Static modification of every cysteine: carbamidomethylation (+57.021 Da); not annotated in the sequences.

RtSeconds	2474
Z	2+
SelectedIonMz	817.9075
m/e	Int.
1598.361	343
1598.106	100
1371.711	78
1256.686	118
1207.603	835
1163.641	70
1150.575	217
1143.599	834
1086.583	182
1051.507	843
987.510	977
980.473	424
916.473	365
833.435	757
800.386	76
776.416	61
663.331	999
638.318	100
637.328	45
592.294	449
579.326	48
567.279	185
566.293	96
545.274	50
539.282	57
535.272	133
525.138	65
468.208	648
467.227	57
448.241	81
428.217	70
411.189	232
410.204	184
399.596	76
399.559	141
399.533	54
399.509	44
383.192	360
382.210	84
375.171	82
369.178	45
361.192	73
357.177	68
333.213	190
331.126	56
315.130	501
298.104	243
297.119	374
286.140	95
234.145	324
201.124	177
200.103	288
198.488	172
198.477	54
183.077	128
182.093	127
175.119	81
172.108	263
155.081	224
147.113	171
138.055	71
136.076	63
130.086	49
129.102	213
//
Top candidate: QADIGVAM(ox)GIAGSDVSK
Estimated confidence: 99%
Modified residues: oxidation on M8 | Theoretical neutral mass: 1633.7981 Da | Precursor error: +1.4 ppm | Explained intensity: 83% | Backbone bonds with an ion: 15 of 16 | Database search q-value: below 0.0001 | Residues whose order the peaks leave open: Q1-A2
Explained peaks: 129.10 y1-H2O+; 130.09 y1-NH3+; 147.11 y1+; 172.11 a2+; 182.09 b2-H2O+; 183.08 b2-NH3+; 200.10 b2+; 234.15 y2+; 286.14 internal-DIG; 297.12 b3-H2O+; 298.10 b3-NH3+; 315.13 b3+; 331.13 internal-AGSD; 333.21 y3+; 357.18 internal-ADIG; 375.17 internal-GVAM(ox); 410.20 b4-H2O+; 411.19 b4-NH3+; 428.22 b4+; 448.24 y4+; 467.23 b5-H2O+; 468.21 b5-NH3+; 535.27 y5+; 566.29 b6-H2O+; 567.28 b6-NH3+; 592.29 y6+; 637.33 b7-H2O+; 638.32 b7-NH3+; 663.33 y7+; 776.42 y8+; 833.44 y9+; 916.47 y10-CH4SO+; 980.47 y10+; 987.51 y11-CH4SO+; 1051.51 y11+; 1086.58 y12-CH4SO+; 1143.60 y13-CH4SO+; 1150.58 y12+; 1207.60 y13+; 1256.69 y14-CH4SO+; 1371.71 y15-CH4SO+

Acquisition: Origin (species): Schistosoma mansoni. Conditions of this sample: material: esophageal fragment; time: adult, 45 days after mouse infection. The sample was digested using trypsin.